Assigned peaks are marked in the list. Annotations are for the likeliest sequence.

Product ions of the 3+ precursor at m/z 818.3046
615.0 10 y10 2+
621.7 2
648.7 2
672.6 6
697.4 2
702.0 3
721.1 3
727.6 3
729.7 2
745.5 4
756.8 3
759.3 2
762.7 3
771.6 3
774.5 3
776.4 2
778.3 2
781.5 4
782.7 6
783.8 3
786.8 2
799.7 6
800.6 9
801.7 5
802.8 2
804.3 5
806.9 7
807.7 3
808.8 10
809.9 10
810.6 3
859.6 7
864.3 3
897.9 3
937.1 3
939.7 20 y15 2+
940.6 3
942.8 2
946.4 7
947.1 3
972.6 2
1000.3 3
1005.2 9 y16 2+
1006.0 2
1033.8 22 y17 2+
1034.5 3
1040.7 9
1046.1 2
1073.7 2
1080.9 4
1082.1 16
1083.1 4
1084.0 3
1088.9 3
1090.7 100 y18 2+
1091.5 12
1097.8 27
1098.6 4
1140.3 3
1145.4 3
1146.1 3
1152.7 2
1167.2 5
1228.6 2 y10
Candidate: C[Propionamide]VNGMC[Carbamidomethyl]VC[Carbamidomethyl]DDGYTGEDC[Carbamidomethyl]RDR
Estimated confidence: 0.75
Competing matches: something unlisted, 0.25

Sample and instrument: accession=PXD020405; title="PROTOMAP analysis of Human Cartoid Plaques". The sample material stems from Homo sapiens. 100 µg protein extract separated on 10% SDS-PAGE; each lane cut into 22 bands, in-gel trypsin digestion; label-free LC-MS/MS on LTQ or LTQ Orbitrap Velos. Sample conditions: material: carotid atherosclerotic plaque tissue; clinical group: carotid atherosclerosis; method: SDS-PAGE in-gel tryptic digest, label-free LC-MS/MS; fraction: gel band 2. Protein digestion was performed with trypsin. The peptide ions were fragmented by CID. Fragment m/z values are accurate only to about 0.5.